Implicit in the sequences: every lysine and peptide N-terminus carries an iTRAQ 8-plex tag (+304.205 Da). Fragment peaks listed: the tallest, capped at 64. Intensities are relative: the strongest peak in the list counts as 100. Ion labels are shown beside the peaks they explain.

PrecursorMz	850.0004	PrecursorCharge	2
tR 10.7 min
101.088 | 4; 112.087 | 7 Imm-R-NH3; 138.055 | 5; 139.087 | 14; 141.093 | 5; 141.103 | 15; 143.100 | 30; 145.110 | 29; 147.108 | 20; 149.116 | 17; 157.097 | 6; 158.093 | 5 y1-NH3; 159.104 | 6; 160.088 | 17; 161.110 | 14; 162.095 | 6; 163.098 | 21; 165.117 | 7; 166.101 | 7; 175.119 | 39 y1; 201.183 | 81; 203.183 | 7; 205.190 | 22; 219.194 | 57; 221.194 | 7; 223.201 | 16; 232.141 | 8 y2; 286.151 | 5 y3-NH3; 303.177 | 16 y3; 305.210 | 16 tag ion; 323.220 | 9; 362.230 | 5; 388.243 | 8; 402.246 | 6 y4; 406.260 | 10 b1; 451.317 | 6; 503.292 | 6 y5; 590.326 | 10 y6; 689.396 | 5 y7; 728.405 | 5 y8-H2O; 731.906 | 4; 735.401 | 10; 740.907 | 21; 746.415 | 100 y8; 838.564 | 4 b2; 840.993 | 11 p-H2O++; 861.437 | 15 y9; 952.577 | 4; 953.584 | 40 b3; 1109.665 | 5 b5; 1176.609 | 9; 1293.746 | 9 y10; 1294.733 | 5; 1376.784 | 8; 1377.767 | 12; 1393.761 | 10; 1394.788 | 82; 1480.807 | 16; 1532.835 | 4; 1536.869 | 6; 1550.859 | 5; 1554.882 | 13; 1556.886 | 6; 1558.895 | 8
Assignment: TKDGVSTVAGR
P(correct): 0.99
Other possibilities: none close
Modifications: only the fixed ones
Bond coverage: 10 of 10
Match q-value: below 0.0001
Protein: Synuclein alpha (A0A3Q1FHS4)

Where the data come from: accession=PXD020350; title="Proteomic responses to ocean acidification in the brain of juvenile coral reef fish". Taxonomy: Acanthochromis polyacanthus. Experimental condition: material: whole brain; time: juvenile, 5 weeks old; extract: protein, tryptic peptides, SCX fractionated; mixed channels: control and elevated CO2 (short-term, long-term, inter-generational) for sensitive and tolerant parental phenotypes. Digestion was done with trypsin. Instrument for these spectra: Q Exactive HF.